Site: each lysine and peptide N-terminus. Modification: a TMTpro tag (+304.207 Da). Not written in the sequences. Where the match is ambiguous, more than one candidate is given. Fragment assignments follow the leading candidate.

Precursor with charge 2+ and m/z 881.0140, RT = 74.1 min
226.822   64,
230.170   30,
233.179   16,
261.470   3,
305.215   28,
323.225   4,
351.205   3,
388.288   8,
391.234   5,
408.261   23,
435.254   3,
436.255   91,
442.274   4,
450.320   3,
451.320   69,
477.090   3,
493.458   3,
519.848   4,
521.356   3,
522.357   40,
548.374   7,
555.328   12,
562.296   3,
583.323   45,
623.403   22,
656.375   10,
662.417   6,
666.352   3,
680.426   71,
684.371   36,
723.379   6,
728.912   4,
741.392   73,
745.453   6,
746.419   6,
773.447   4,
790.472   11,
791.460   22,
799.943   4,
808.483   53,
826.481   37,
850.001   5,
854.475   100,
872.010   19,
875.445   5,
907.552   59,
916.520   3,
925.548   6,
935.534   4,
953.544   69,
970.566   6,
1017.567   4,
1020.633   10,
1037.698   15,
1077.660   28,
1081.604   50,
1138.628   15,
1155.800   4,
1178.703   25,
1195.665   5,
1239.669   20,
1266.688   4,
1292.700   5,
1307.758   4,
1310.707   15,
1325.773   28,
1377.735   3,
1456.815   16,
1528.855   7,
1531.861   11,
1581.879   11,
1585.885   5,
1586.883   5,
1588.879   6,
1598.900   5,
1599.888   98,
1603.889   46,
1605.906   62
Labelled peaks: 854.48: b5 | 436.26: b1 | 741.39: b4 | 680.43: y4 | 953.54: b6 | 451.32: y1 | 907.55: y6 | 808.48: y5 | 1081.60: b7 | 583.32: b2 | 522.36: y2 | 826.48: a5 | 684.37: b3 | 305.22: cleaved tag | 1077.66: y8 | 1325.77: y10 | 1178.70: y9 | 408.26: a1 | 623.40: y3 | 791.46: y5-NH3 | 1239.67: b9 | 872.01: precursor-H2O++ | 1138.63: b8 | 1310.71: b10 | 555.33: a2 | 790.47: y5-H2O | 656.38: a3 | 1020.63: y7 | 723.38: b4-H2O | 925.55: a6 | 662.42: y4-H2O | 1292.70: b10-H2O | 935.53: b6-H2O | 1307.76: y10-H2O
Peptide call: MFTGIVQGTAK, confident, 99%
Mods: only the fixed ones
Intensity explained: 68%
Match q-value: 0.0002

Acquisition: The proteins had been digested by trypsin. The experiment used Orbitrap Fusion Lumos as its mass spectrometer.